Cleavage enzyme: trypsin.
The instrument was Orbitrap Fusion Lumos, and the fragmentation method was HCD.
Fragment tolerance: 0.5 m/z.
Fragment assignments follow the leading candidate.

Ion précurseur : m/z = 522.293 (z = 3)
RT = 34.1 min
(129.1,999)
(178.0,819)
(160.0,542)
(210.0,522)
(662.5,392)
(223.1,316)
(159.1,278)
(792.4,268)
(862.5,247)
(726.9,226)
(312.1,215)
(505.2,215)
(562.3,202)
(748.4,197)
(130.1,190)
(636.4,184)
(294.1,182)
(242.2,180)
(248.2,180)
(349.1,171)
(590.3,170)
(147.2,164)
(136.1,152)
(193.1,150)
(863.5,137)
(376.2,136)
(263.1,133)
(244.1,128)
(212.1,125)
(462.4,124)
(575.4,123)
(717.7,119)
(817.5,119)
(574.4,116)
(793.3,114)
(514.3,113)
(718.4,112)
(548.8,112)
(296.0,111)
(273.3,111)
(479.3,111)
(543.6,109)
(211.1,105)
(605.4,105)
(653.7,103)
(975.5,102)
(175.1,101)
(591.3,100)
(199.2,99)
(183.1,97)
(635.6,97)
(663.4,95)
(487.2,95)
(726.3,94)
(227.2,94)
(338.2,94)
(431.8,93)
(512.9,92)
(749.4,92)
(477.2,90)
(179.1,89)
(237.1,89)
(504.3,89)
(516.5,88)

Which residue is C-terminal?
Lysine (K)

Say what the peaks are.
ion	m/z
y1-H2O	129.1
y10^2	662.5
immonium W	159.1
y6	862.5
y4	562.3
y5	748.4
b2	242.2
y2	248.2
b5	590.3
y1	147.2
immonium Y	136.1
y6+i	863.5
y3	376.2
b4	462.4
b7	817.5
y7	975.5
y11^2	726.3
y6^2	431.8
y5+i	749.4
p-H2O^3	516.5

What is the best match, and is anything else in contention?
LKGYQINWWKTK
Probability: 99%

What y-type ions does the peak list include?
y1, y2, y3, y4, y5, y6, y7, y10 and y11.

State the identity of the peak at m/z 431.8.
What appears at m/z 431.8 is y6^2, namely the last 6 residues (NWWKTK), charge 2+.